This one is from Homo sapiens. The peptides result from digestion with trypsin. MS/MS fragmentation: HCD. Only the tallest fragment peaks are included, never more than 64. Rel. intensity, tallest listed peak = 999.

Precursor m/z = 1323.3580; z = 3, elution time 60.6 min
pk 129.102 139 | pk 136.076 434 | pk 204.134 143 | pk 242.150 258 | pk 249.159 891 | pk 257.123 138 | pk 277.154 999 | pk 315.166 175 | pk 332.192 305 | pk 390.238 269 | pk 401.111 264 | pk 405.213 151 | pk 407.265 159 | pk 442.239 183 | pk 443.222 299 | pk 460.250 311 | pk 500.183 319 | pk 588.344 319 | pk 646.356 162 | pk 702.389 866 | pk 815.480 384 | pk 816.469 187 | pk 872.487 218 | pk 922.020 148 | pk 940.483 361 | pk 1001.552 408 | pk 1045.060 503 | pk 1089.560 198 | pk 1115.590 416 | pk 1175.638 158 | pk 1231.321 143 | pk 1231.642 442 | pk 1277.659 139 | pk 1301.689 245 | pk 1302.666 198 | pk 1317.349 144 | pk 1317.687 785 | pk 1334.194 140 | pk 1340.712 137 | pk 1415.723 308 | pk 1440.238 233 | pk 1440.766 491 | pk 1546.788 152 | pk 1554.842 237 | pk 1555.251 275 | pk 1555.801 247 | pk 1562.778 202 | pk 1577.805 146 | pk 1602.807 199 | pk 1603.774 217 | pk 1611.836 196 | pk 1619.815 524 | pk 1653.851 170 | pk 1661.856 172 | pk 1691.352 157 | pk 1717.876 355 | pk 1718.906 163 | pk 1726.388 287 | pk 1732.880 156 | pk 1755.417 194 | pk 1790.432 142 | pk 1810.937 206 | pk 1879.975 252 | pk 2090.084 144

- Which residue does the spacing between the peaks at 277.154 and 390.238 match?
  The match is leucine or isoleucine (L/I): gap 113.084, residue mass 113.084.

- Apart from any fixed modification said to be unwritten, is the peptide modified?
  No, nothing to report.

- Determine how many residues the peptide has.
  Length: 33 residues.

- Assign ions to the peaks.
  204.134 y(2) | 332.192 y(3) | 460.250 y(4) | 588.344 y(5) | 702.389 y(6) | 815.480 y(7) | 1001.552 y(8) | 1115.590 y(9) | 1301.689 y(10) | 1415.723 y(11) | 1562.778 y(12) | 1619.815 y(13) | 1732.880 y(14) | 1879.975 y(15) | 940.483 y(15)^2+ | 1440.238 y(24)^2+ | 1661.856 y(28)^2+ | 277.154 b(2) | 390.238 b(3) | 646.356 b(5) | 1089.560 b(9) | 872.487 b(15)^2+ | 922.020 b(16)^2+ | 1045.060 b(18)^2+ | 1334.194 b(23)^2+ | 129.102 y(1)-H2O | 315.166 y(3)-NH3 | 442.239 y(4)-H2O | 443.222 y(4)-NH3 | 1602.807 y(13)-NH3 | 1302.666 y(21)-H2O^2+ | 249.159 a(2) | 1317.349 prec-H2O^3+ | 1317.687 prec-NH3^3+ | 242.150 LQ internal | 257.123 QQ internal | 405.213 YLQ internal | 136.076 Y immonium

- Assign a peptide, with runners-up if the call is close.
  LYLQQTLNDTVGRKIVMDFLGFNWNWINKQQGK (confident)

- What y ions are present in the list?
  y2, y3, y4, y5, y6, y7, y8, y9, y10, y11, y12, y13, y14, y15, y24 and y28.